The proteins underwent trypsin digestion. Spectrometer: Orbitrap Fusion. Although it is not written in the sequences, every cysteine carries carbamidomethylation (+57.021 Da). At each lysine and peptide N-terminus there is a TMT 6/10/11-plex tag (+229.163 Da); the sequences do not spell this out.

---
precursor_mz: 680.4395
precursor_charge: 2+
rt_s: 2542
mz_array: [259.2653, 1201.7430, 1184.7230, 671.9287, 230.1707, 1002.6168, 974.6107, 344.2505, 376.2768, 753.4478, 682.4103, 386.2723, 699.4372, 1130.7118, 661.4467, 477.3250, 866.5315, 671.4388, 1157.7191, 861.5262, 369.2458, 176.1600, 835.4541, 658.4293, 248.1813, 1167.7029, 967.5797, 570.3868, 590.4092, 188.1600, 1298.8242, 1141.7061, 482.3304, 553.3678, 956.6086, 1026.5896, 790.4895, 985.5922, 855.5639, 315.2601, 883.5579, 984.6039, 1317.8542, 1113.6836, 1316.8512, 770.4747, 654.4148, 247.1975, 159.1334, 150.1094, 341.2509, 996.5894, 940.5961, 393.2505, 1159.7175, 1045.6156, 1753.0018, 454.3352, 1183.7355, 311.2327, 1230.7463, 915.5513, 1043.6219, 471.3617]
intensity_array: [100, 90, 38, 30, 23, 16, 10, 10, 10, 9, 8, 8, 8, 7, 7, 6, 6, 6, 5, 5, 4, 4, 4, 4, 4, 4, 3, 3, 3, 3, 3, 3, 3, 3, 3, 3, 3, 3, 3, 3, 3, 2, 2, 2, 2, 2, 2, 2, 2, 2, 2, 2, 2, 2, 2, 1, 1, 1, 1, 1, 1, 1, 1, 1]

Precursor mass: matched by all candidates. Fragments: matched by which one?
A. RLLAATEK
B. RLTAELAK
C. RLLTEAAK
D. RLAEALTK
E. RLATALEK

D
Matched b and y ions per candidate: 6 for A, 6 for B, 5 for C, 12 for D and 9 for E.

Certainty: firm
Annotated peaks:
230.1707 → cleaved tag
376.2768 → y1
386.2723 → b1
471.3617 → a2
477.3250 → y2
482.3304 → b2-NH3
553.3678 → b3-NH3
590.4092 → y3
661.4467 → y4
671.4388 → p-H2O(2+)
671.9287 → p-NH3(2+)
682.4103 → b4-NH3
699.4372 → b4
753.4478 → b5-NH3
770.4747 → b5
790.4895 → y5
855.5639 → a6
861.5262 → y6
866.5315 → b6-NH3
883.5579 → b6
956.6086 → y7-H2O
967.5797 → b7-NH3
974.6107 → y7
984.6039 → b7